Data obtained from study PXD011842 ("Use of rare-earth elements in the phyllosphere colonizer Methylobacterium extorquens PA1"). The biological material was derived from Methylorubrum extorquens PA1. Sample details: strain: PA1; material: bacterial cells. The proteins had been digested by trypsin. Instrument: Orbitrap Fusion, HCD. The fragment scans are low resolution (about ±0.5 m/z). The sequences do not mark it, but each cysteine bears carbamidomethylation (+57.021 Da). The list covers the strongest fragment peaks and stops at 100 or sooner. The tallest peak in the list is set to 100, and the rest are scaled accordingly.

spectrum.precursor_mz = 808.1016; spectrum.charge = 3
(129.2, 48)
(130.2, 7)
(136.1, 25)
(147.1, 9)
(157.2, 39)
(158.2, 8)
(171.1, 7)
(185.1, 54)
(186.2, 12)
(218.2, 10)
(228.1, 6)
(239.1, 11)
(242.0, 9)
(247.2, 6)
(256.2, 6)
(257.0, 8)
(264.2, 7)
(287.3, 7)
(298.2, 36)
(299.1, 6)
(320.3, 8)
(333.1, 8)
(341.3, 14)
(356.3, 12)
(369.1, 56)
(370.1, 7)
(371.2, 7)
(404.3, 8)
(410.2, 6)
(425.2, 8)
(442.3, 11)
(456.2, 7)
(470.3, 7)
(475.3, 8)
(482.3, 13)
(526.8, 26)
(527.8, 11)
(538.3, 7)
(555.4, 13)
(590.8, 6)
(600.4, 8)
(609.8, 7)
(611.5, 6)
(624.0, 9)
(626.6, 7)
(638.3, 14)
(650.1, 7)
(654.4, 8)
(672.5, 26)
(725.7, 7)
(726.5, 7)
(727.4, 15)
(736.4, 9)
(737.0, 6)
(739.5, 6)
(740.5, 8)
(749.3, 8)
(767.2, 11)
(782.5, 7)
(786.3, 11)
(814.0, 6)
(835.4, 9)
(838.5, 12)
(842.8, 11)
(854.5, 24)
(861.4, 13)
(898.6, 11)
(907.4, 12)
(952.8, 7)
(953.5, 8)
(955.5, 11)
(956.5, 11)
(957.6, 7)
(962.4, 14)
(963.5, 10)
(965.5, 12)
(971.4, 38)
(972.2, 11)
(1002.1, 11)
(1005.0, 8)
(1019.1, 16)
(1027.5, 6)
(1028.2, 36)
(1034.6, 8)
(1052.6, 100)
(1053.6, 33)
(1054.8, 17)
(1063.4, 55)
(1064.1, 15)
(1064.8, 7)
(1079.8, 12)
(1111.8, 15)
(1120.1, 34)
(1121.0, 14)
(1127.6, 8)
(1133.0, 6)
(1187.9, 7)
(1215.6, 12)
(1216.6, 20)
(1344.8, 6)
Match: ALIALQELVQKYPTSEYAADAK
How sure: 0.99
Modifications: none
Molecular formula: C110H176N26O35
Theoretical neutral mass: 2421.2791 Da
Precursor mass error: +1.6 ppm
Explained intensity: 57%
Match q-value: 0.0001
From protein: Outer membrane protein assembly factor BamD (bamD, B7KSD1)
Location: 149-170
Taxon: Methylorubrum extorquens
Precursor neutral mass: 2421.283 Da
Stretches of unproven order: A1-L2
Assigned peaks:
m/z 129.2: y1-H2O
m/z 136.1: imm. Y
m/z 147.1: y1
m/z 157.2: a2
m/z 185.1: b2
m/z 218.2: y2
m/z 298.2: b3
m/z 333.1: y3
m/z 369.1: b4
m/z 370.1: b4 iso1
m/z 404.3: y4
m/z 475.3: y5
m/z 482.3: b5
m/z 526.8: y10^2
m/z 638.3: y6
m/z 672.5: y12^2
m/z 727.4: y13-H2O^2
m/z 736.4: y13^2
m/z 739.5: b7
m/z 749.3: y7-H2O
m/z 767.2: y7
m/z 786.3: y14^2
m/z 842.8: y15^2
m/z 854.5: y8
m/z 907.4: y16^2
m/z 955.5: y9
m/z 965.5: b17-H2O^2
m/z 971.4: y17^2
m/z 1027.5: y18^2
m/z 1034.6: y10-H2O
m/z 1052.6: y10
m/z 1053.6: y10 iso1
m/z 1063.4: y19^2
m/z 1079.8: b10
m/z 1120.1: y20^2
m/z 1215.6: y11